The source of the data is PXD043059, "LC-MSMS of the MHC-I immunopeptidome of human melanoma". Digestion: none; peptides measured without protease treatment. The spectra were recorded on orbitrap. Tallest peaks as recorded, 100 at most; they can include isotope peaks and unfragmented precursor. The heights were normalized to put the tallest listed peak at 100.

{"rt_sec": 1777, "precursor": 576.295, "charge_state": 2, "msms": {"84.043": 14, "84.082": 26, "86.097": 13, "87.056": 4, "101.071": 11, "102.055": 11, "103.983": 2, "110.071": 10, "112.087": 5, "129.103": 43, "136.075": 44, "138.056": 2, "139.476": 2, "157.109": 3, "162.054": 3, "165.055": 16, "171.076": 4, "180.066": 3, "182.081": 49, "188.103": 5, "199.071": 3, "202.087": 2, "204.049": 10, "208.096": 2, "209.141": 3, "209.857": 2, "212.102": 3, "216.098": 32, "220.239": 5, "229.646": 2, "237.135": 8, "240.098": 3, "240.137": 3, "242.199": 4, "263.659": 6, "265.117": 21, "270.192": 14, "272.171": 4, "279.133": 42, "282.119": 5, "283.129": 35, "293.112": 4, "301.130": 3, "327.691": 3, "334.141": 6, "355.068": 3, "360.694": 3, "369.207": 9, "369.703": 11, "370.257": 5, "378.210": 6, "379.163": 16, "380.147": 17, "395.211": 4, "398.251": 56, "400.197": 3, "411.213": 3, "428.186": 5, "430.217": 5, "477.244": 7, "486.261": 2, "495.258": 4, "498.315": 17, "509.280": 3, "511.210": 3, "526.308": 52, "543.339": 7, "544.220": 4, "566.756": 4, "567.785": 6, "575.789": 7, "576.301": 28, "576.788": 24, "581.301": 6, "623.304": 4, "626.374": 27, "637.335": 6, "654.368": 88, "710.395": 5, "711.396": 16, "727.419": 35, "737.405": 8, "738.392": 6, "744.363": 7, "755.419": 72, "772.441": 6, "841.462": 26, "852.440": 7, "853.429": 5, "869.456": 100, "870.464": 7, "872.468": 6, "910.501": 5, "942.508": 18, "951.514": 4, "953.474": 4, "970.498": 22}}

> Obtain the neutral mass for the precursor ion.
1150.575 Da, obtained as 2 × (m/z − 1.00728).

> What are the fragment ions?
y1 +Y (182.081), y2 +T (283.129), b2 +RI (270.192), b3 +Q (398.251), b4 +Q (526.308), b4^2+ (263.659), b5 +Q (654.368), b5^2+ (327.691), b6 +T (755.419), b6^2+ (378.210), b7 +N (869.456), b8 +T (970.498), y2-H2O (265.117), y3-H2O (379.163), y3-NH3 (380.147), b4-NH3 (509.280), b5-NH3 (637.335), b6-H2O (737.405), b6-NH3 (738.392), b6-H2O^2+ (369.207), b6-NH3^2+ (369.703), b7-NH3 (852.440), b8-NH3 (953.474), b8-NH3^2+ (477.244), a2 (242.199), a3 (370.257), a4 (498.315), a5 (626.374), a6 (727.419), a7 (841.462), a8 (942.508), precursor-NH3^2+ (567.785), internal TN-CO (188.103), internal TN (216.098), imm. Q-NH3 (84.043), imm. L/I (86.097), imm. N (87.056), imm. Q (101.071), imm. R-NH3 (112.087), imm. Y (136.075), b7 iso1 (870.464)

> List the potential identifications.
RIQQQTNTY (near certain)